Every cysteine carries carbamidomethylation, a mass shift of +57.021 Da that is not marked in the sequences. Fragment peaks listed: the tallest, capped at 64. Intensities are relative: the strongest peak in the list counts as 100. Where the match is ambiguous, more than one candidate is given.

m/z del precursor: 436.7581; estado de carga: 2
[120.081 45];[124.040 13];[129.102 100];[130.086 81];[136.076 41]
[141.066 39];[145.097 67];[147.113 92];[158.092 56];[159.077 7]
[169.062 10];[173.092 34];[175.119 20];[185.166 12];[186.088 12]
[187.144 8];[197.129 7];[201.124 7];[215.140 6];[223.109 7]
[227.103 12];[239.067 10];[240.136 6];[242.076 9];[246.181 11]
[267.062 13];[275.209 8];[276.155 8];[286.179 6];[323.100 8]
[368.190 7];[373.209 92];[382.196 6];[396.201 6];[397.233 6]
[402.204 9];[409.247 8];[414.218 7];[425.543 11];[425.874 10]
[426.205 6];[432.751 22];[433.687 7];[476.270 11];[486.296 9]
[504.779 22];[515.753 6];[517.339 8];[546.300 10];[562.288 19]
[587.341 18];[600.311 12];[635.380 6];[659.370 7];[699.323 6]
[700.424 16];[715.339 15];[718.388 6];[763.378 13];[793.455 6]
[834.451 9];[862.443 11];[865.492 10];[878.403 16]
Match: TAITIPEK
P(correct): 99%
PTMs: none | Explained intensity: 44% | Cleavages seen: 6 of 7 | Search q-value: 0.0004
Identified fragments: 129.102 is y1-H2O | 130.086 is y1-NH3 | 145.097 is a2 | 147.113 is y1 | 173.092 is b2 | 276.155 is y2 | 286.179 is b3 | 373.209 is y3 | 486.296 is y4 | 587.341 is y5 | 700.424 is y6

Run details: Proteins were cut into peptides with trypsin. The instrument in this experiment was Q Exactive HF.